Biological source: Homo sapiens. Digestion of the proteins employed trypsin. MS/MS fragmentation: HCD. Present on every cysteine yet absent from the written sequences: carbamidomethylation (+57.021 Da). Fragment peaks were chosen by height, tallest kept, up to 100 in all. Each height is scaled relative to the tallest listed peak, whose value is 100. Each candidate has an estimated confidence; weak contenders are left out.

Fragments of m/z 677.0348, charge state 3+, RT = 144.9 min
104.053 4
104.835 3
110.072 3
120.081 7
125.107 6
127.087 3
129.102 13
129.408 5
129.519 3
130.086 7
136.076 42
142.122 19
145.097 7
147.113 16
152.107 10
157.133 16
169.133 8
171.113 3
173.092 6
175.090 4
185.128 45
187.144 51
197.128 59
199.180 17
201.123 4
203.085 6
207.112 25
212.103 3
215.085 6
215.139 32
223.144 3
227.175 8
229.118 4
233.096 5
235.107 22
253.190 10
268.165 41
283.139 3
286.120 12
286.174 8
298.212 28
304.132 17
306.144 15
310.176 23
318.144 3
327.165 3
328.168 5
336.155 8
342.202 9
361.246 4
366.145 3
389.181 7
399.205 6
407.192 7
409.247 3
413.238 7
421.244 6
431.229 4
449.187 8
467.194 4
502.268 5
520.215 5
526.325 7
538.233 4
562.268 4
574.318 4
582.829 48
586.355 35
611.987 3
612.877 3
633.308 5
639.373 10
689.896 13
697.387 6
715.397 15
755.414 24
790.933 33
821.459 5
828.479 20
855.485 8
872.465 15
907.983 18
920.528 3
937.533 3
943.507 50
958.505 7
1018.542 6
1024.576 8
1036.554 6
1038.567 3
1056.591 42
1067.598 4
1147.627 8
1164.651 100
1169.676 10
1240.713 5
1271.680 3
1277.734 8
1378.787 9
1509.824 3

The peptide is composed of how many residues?
17 residues in total.

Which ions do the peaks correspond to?
147.113,y1 +K
310.176,y2 +Y
409.247,y3 +V
821.459,y6 +RQQ
920.528,y7 +V
1067.598,y8 +F
1164.651,y9 +P
582.829,y9++
1277.734,y10 +I
639.373,y10++
1378.787,y11 +T
689.896,y11++
1509.824,y12 +M
755.414,y12++
790.933,y13++ +A
872.465,y14++ +Y
907.983,y15++ +A
958.505,y16++ +T
215.139,b2 +LT
286.174,b3 +A
129.102,y1-H2O
130.086,y1-NH3
1147.627,y9-NH3
574.318,y9-NH3++
197.128,b2-H2O
268.165,b3-H2O
431.229,b4-H2O
502.268,b5-H2O
633.308,b6-H2O
187.144,a2
145.097,internal TA-CO
173.092,internal TA
175.090,internal AM-CO
203.085,internal AM
207.112,internal AY-CO
215.085,internal MT-H2O
233.096,internal MT
235.107,internal AY
286.120,internal AMT-H2O
304.132,internal AMT
306.144,internal AYA
318.144,internal TAY-H2O
336.155,internal TAY
366.145,internal YAM
407.192,internal TAYA
467.194,internal YAMT
104.053,imm(M)
120.081,imm(F)
136.076,imm(Y)

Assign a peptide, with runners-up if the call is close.
1. LTAYAMTIPFVRQQVYK	0.99

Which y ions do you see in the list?
y1, y2, y3, y6, y7, y8, y9, y10, y11, y12, y13, y14, y15 and y16.

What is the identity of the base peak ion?
m/z 1164.651 is assigned as y9, that is, the last 9 residues (PFVRQQVYK), charge 1+.

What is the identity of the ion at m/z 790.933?
m/z 790.933, ion y13++, the last 13 residues (AMTIPFVRQQVYK), charge 2+.

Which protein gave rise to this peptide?
Trifunctional enzyme subunit alpha, mitochondrial (HADHA, P40939), residues 268 to 284.